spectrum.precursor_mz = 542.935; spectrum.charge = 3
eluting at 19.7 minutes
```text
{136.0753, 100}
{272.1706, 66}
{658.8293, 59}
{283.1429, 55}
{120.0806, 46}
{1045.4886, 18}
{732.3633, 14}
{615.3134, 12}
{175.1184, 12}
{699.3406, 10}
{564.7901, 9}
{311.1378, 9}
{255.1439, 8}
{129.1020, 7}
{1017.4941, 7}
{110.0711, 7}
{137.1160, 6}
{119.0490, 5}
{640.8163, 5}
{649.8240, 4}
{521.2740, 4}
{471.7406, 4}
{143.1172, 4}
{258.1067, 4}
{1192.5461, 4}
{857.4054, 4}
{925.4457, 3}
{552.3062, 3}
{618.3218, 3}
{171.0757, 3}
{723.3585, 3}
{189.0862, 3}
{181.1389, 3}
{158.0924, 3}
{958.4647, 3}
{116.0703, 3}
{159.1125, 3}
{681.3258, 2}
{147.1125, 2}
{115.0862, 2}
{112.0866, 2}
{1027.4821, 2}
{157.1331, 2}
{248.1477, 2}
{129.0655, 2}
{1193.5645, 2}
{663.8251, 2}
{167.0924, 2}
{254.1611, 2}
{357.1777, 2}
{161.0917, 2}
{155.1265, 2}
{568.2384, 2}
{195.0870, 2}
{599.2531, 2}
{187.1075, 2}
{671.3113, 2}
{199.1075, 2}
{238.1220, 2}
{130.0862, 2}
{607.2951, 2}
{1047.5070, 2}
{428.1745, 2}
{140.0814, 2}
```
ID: YFSTSVSRPGSGEPR
Certainty: very strong
Molecular formula: C70H107N21O24
Calculated mass: 1625.7798 Da
Bond coverage: 9 of 14
Measured neutral mass: 1625.783 Da
Explained peaks:
ion	m/z
immonium R-NH3	112.0866
immonium F	120.0806
immonium Y	136.0753
y(1)-NH3	158.0924
int SV-CO	159.1125
int ST-CO	161.0917
int ST-H2O	171.0757
y(1)	175.1184
int SV	187.1075
int ST	189.0862
y(2)-H2O	254.1611
y(2)-NH3	255.1439
y(2)	272.1706
a(2)	283.1429
b(2)	311.1378
int PGSGE	428.1745
y(9)²⁺	471.7406
y(10)²⁺	521.2740
y(11)²⁺	564.7901
b(5)-H2O	568.2384
y(12)²⁺	615.3134
y(13)-H2O²⁺	649.8240
y(13)²⁺	658.8293
y(7)-H2O	681.3258
y(7)	699.3406
y(14)-H2O²⁺	723.3585
y(14)²⁺	732.3633
y(9)-NH3	925.4457

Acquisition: The specimen is from Homo sapiens. The sample: material: primary proximal tubular epithelial cells; method: SILAC spike-in (heavy reference), Q Exactive. How were the ions fragmented? By HCD.